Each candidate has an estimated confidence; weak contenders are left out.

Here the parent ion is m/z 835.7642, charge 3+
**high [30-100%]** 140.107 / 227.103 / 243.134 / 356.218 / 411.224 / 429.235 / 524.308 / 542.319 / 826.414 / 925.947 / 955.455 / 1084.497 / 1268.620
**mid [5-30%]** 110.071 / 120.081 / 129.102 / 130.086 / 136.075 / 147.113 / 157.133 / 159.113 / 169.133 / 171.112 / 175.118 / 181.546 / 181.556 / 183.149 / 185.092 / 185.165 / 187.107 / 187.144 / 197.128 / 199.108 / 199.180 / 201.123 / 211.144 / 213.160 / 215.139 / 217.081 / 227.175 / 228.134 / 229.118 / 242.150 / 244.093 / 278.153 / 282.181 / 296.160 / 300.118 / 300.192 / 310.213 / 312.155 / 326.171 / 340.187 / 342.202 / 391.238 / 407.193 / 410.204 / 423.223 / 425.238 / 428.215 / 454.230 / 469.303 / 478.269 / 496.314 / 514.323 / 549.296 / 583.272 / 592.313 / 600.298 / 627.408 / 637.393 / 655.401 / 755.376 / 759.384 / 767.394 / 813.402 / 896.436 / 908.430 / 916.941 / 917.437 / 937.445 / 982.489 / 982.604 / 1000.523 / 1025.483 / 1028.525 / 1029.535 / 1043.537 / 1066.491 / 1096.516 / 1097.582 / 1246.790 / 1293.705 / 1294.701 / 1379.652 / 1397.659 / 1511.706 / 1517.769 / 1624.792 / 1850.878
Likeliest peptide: SVLELIPELNEK(prop)EEAYNSLMK
Estimated probability: 0.90
Modifications: propionylation on K12; Calculated monoisotopic mass: 2504.2720 Da; Precursor mass error: -0.5 ppm; Backbone bonds with an ion: 18 of 20; Species: Homo sapiens; Observed mass: 2504.271 Da; Order not fixed by the main ion series: S1-V2, P7-E8
Marked peaks: y1-H2O at 129.102, y1-NH3 at 130.086, imm(Y) at 136.075, y1 at 147.113, a2 at 159.113, int IP-CO at 183.149, int VL-CO at 185.165, b2 at 187.107, int PE-CO at 199.108, int LI-CO at 199.180, int SL at 201.123, int IP at 211.144, int VL at 213.160, int LE-CO at 215.139, int PE at 227.103, int LI at 227.175, int LN at 228.134, int LE at 243.134, int NE at 244.093, y2 at 278.153, b3-H2O at 282.181, b3 at 300.192, int IPE at 340.187, int VLE at 342.202, int LEL at 356.218, y3 at 391.238, int NEK(prop)-H2O at 410.204, b4-H2O at 411.224, int NEK(prop) at 428.215, b4 at 429.235, int PELN at 454.230, int LELI at 469.303, y4 at 478.269, a5 at 514.323, b5-H2O at 524.308, b5 at 542.319, int PELNE at 583.272, y5 at 592.313, a6 at 627.408, b6-H2O at 637.393, b6 at 655.401, y6 at 755.376, int PELNEK(prop) at 767.394, y7 at 826.414, y15-H2O²⁺ at 916.941, y15-NH3²⁺ at 917.437, y15²⁺ at 925.947, y8-H2O at 937.445, y8 at 955.455, y16²⁺ at 982.489, y9-H2O at 1066.491, y9 at 1084.497, y10 at 1268.620, y11-H2O at 1379.652, y11 at 1397.659, y12 at 1511.706, y13 at 1624.792, y15 at 1850.878

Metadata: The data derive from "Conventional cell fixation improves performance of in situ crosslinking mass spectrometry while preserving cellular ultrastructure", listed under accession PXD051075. Species in the dataset: Escherichia coli and Homo sapiens. The study tests whether pre-fixing cells with 4% formaldehyde, optionally followed by Triton X-100 permeabilization, preserves cell structure and improves in situ protein labeling and crosslinking for crosslinking mass spectrometry. These runs are monovalent NHS-ester labeling experiments in A549 lung carcinoma cells, comparing live cells with formaldehyde-fixed and fixed plus permeabilized cells, to measure the percent of the proteome labeled. Conditions of this sample: strain: A549; material: cells; treatment: 4% formaldehyde fixation; dose: 1 mM labeling reagent; time: 30 min labeling; medium: Ham's F-12K with 10% FBS. Protein digestion was performed with trypsin. These are HCD spectra acquired on Orbitrap Eclipse.